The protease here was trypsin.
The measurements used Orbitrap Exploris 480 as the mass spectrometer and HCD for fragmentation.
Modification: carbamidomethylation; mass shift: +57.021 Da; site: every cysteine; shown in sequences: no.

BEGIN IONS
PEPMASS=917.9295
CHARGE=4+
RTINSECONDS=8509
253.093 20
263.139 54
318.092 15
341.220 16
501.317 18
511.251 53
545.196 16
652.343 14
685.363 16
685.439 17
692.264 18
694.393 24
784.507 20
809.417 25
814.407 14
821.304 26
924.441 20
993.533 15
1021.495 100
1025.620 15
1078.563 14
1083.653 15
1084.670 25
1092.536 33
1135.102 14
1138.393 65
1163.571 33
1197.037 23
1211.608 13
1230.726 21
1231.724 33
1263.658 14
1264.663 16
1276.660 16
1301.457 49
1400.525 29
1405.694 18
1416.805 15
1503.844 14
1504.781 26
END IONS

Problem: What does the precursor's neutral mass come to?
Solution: From (m/z − 1.00728) × 4 we get 3667.689 Da.

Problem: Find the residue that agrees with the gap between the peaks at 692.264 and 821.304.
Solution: The interval measures 129.040 and matches glutamate (E), residue mass 129.043.

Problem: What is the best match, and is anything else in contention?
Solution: HDEYFESDDYVLSSAVGHLVEIAAPDDYEVKR
Match confidence: near certain
Other possibilities: nothing close

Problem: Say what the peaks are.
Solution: y5+ 694.393; y6+ +D 809.417; y7+ +D 924.441; y8+ +P 1021.495; y8++ 511.251; y9+ +A 1092.536; y10+ +A 1163.571; y11+ +I 1276.660; y12+ +E 1405.694; y13+ +V 1504.781; y20++ 1078.563; y21++ +L 1135.102; b2+ +HD 253.093; b4+ +EY 545.196; b5+ +F 692.264; b6+ +E 821.304; b9+ +SDD 1138.393; b10+ +Y 1301.457; b11+ +V 1400.525; b21++ 1197.037; int(YV) 263.139; int(SDD) 318.092
Looks chimeric with: MAESGQFDALVALGAVVR, charge 2, m/z 917.48; its peaks: y5+ 501.317; y7+ 685.439; y8+ 784.507; y11+ 1083.653; y12+ 1230.726